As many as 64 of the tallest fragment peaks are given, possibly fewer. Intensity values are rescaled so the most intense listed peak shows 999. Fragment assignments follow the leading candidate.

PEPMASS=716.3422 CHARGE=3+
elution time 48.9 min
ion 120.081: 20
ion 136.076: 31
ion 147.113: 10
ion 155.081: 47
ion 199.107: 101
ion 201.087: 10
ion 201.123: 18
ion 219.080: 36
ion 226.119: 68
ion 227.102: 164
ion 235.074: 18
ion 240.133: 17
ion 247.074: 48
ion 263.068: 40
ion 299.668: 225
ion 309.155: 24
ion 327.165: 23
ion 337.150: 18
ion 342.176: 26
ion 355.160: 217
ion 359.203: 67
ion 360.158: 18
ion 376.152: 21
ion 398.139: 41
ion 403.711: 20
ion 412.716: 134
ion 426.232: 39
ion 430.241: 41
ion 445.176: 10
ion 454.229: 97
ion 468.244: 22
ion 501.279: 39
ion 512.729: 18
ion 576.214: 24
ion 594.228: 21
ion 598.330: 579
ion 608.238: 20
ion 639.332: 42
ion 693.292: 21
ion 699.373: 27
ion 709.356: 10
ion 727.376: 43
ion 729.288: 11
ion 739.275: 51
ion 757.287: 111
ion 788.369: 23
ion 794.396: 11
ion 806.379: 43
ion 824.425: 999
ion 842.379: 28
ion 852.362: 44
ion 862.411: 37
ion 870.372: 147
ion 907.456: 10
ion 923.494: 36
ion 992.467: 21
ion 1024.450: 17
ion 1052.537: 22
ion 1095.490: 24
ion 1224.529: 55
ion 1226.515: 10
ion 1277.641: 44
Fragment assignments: Imm-Y 136.08 | int PG 155.08 | int PE-CO 199.11 | int AE 201.09 | int IS 201.12 | int SM 219.08 | int PGA 226.12 | int PE 227.10 | a2 235.07 | int PAA 240.13 | b2 263.07 | y6²⁺ 299.67 | int AAPS 327.17 | y3-NH3 342.18 | int PGAE 355.16 | y3 359.20 | b3 376.15 | y8-H2O²⁺ 403.71 | y8²⁺ 412.72 | y4 430.24 | b4-H2O 445.18 | int PGAEV 454.23 | y5 501.28 | b5-H2O 576.21 | b5 594.23 | y6 598.33 | y13²⁺ 639.33 | b6-CH4SO 693.29 | y7-H2O 709.36 | y7 727.38 | b6-H2O 739.28 | b6 757.29 | b7-CH4SO 806.38 | y8 824.43 | a7 842.38 | b7-H2O 852.36 | b7 870.37 | y9 923.49 | b9 1024.45 | y10 1052.54 | b10 1095.49 | b11 1224.53 | y13 1277.64
Possible identities:
  DM(+15.99)ISMYLPGAEVPEPAAPSR, moderate
  DMISM(+15.99)YLPGAEVPEPAAPSR, very low
Protein match: Transcription factor SOX-2 (SOX2, P48431)
Species: Homo sapiens
Observed mass: 2146.005 Da

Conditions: Source species: Homo sapiens. Proteolytic enzyme: trypsin. The data were collected using HCD fragmentation.